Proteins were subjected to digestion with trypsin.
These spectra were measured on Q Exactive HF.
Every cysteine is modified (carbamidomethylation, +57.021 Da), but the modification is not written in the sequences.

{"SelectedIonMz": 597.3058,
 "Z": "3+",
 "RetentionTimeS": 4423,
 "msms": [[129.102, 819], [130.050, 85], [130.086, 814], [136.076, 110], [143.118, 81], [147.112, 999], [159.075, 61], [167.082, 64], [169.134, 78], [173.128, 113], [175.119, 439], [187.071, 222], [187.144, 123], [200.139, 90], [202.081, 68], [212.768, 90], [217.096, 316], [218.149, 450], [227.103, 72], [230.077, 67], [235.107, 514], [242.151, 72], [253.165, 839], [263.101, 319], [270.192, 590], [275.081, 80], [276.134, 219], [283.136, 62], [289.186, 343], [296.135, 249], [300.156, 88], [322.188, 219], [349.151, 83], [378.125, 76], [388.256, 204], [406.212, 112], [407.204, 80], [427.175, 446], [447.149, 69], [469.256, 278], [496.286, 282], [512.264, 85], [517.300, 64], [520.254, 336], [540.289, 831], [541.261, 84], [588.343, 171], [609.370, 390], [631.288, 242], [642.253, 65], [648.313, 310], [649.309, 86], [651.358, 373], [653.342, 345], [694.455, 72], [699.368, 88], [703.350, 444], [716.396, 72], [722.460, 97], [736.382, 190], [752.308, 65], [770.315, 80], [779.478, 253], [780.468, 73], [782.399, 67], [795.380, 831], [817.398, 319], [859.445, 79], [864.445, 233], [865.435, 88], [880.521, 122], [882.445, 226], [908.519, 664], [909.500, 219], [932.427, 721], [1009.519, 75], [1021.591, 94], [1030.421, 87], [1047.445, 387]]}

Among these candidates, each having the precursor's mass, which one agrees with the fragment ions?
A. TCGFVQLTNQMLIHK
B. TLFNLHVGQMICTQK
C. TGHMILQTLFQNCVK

Option C. The b and y ions that match come to 1 for A, 1 for B and 11 for C.

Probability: 0.99
Peak labels: {"147.112": "y1 +K", "406.212": "y3 +CV", "520.254": "y4 +N", "648.313": "y5 +Q", "795.380": "y6 +F", "1009.519": "y8 +TL", "159.075": "b2 +TG", "296.135": "b3 +H", "427.175": "b4 +M", "653.342": "b6 +IL", "882.445": "b8 +QT", "129.102": "y1-H2O", "130.086": "y1-NH3", "631.288": "y5-NH3", "864.445": "b8-H2O"}